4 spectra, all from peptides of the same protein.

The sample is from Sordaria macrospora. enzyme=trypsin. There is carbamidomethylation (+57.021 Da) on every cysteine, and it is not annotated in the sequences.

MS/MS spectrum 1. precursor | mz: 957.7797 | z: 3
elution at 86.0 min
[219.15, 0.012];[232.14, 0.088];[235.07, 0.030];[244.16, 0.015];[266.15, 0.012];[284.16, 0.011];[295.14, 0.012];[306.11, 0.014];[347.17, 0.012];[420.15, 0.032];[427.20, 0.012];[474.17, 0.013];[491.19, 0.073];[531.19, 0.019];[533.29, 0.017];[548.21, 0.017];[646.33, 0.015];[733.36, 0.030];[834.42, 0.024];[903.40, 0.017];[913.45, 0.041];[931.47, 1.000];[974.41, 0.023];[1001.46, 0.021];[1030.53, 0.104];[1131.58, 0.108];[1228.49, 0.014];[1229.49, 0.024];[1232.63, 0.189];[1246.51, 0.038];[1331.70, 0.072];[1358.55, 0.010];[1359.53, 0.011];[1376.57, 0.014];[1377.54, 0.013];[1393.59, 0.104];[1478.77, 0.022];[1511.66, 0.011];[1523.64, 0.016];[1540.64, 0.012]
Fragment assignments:
931.47 y8+
1232.63 y11+
1131.58 y10+
1393.59 b14+
1030.53 y9+
232.14 y2+
491.19 b5+
1331.70 y12+
913.45 y8-H2O+
1246.51 b13+
420.15 b4+
235.07 b2+
733.36 y6+
834.42 y7+
1229.49 b13-NH3+
974.41 b10+
1478.77 y13+
531.19 b6-NH3+
548.21 b6+
646.33 y5+
306.11 b3+
1228.49 b13-H2O+
474.17 b5-NH3+
347.17 y3+
295.14 FF internal
427.20 b5-CH4SO+
1540.64 b15+
Leading candidate: SM[Oxidation]ANAGPNTNGSQFFVTTVPTSWLDGR 0.99

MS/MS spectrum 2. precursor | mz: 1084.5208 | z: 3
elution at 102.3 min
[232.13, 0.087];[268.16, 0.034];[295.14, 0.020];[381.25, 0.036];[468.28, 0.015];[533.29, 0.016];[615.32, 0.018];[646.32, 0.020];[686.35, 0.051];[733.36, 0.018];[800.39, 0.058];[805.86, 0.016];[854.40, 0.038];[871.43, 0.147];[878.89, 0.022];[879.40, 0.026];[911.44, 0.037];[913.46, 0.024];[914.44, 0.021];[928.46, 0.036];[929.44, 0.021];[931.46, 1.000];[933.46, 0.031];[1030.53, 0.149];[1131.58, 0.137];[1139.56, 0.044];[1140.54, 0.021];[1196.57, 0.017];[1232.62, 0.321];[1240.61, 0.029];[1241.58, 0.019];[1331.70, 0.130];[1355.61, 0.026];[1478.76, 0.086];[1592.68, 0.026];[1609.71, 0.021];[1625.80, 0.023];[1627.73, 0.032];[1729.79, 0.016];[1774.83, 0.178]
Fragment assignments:
931.46 y8+
1232.62 y11+
1030.53 y9+
871.43 b9+
1131.58 y10+
1331.70 y12+
1478.76 y13+
800.39 b8+
686.35 b7+
1139.56 b12+
854.40 b9-NH3+
911.44 b10-NH3+
381.25 b4+
928.46 b10+
268.16 b3+
1240.61 b13+
913.46 y8-H2O+
1625.80 y14+
914.44 y8-NH3+
1609.71 b17-NH3+
646.32 y5+
295.14 FF internal
733.36 y6+
615.32 b6+
468.28 b5+
Leading candidate: PGLLSM[Oxidation]ANAGPNTNGSQFFVTTVPTSWLDGR 0.90

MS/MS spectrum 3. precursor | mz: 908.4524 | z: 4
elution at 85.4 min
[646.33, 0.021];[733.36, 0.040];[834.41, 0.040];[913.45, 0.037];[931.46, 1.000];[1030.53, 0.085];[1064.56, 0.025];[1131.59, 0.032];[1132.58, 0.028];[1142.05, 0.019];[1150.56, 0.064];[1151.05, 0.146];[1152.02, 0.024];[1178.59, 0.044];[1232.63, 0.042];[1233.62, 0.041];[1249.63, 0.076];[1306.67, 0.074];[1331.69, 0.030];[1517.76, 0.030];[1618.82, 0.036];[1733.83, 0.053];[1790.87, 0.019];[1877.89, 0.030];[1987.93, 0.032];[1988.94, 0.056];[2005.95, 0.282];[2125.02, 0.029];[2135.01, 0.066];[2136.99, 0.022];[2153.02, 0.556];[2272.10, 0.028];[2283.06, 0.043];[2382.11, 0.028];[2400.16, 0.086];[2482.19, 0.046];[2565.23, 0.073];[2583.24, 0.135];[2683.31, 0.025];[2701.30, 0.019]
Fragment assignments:
931.46 y8+
2153.02 b21+
2005.95 b20+
2583.24 b25-H2O+
1030.53 y9+
1249.63 b12+
1306.67 b13+
2135.01 b21-H2O+
1150.56 b22++
1988.94 b20-NH3+
1733.83 b17+
2482.19 b24-H2O+
1178.59 b11+
2283.06 b22-NH3+
1232.63 y11+
834.41 y7+
733.36 y6+
913.45 y8-H2O+
1618.82 b16+
1987.93 b20-H2O+
1131.59 y10+
1331.69 y12+
1517.76 b15+
1877.89 b19+
2125.02 a21+
2382.11 y22+
1064.56 b10+
2683.31 b26-NH3+
646.33 y5+
1790.87 b18+
1142.05 b22-NH3++
Leading candidate: HTRPGLLSMANAGPNTN[Deamidated]GSQFFVTTVPTSWLDGR 0.98

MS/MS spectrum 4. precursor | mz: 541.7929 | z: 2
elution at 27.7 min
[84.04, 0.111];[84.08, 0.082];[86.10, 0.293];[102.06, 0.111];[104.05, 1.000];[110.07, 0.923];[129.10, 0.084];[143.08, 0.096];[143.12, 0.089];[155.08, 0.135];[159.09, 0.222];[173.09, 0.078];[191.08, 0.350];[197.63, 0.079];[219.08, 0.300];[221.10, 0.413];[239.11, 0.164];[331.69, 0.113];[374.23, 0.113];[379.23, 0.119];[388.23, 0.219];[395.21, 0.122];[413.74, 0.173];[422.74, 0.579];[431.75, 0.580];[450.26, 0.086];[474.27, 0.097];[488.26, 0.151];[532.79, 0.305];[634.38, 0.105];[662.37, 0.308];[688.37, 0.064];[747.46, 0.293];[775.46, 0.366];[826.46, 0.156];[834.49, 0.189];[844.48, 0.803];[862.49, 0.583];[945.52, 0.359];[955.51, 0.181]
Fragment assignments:
104.05 imm. M
110.07 imm. H
844.48 y8+
862.49 b8+
431.75 b8++
422.74 y8++
221.10 y2+
775.46 b7+
945.52 y9+
191.08 SM-CO internal
662.37 b6+
532.79 precursor-H2O++
219.08 SM internal
86.10 imm. L/I
747.46 a7+
388.23 b7++
834.49 a8+
413.74 y8-H2O++
239.11 b2+
826.46 y8-H2O+
488.26 b9-H2O++
155.08 PG internal
395.21 b3+
379.23 b7-H2O++
331.69 b6++
634.38 a6+
688.37 y7+
Leading candidate: HTRPGLLSMA 0.99

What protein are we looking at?
Peptidyl-prolyl cis-trans isomerase (SMACR_01404, A0A8S8ZUD7).

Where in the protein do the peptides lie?
HTRPGLLSMA (147-156), HTRPGLLSMANAGPNTNGSQFFVTTVPTSWLDGR (147-180), PGLLSMANAGPNTNGSQFFVTTVPTSWLDGR (150-180), SMANAGPNTNGSQFFVTTVPTSWLDGR (154-180).

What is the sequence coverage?
34 of 223 residues (15%).